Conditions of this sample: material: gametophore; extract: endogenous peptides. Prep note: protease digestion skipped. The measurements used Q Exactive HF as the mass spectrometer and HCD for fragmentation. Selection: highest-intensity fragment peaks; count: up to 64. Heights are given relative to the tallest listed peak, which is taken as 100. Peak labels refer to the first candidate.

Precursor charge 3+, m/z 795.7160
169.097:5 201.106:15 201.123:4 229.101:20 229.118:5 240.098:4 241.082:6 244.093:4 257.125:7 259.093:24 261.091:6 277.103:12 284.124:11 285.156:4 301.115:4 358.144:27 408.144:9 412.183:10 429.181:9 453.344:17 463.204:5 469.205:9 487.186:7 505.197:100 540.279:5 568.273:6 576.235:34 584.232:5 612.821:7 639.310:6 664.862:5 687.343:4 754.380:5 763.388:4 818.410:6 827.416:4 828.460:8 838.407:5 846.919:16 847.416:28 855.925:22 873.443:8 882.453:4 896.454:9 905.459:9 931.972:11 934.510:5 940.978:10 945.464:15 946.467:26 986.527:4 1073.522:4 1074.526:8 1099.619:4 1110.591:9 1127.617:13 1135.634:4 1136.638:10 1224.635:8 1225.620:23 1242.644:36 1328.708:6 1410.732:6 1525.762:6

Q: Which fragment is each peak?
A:
m/z 277.10: y2 +EE
m/z 408.14: y3 +M
m/z 505.20: y4 +P
m/z 576.24: y5 +A
m/z 257.13: b2 +QQ
m/z 1127.62: b10
m/z 1242.64: b11 +D
m/z 1410.73: b13 +PA
m/z 1525.76: b14 +D
m/z 763.39: b14 2+
m/z 827.42: b15 2+ +Q
m/z 855.93: b16 2+ +G
m/z 905.46: b17 2+ +V
m/z 940.98: b18 2+ +A
m/z 259.09: y2-H2O
m/z 487.19: y4-H2O
m/z 240.10: b2-NH3
m/z 1110.59: b10-NH3
m/z 1224.64: b11-H2O
m/z 1225.62: b11-NH3
m/z 612.82: b11-H2O 2+
m/z 754.38: b14-H2O 2+
m/z 818.41: b15-H2O 2+
m/z 846.92: b16-H2O 2+
m/z 847.42: b16-NH3 2+
m/z 896.45: b17-H2O 2+
m/z 931.97: b18-H2O 2+
m/z 1099.62: a10
m/z 169.10: internal PA
m/z 201.11: internal PM-CO
m/z 201.12: internal IS
m/z 229.10: internal PM
m/z 229.12: internal ID
m/z 244.09: internal DQ
m/z 261.09: internal ME
m/z 284.12: internal DPA
m/z 285.16: internal QGV
m/z 301.12: internal DQG
m/z 358.14: internal PME
m/z 412.18: internal PADQ
m/z 429.18: internal APME
m/z 469.21: internal PADQG
m/z 568.27: internal PADQGV

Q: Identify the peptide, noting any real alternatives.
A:
#1 QQISVRTSNIDPADQGVAPMEE: high

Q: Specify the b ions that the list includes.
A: b2, b10, b11, b13, b14, b15, b16, b17 and b18.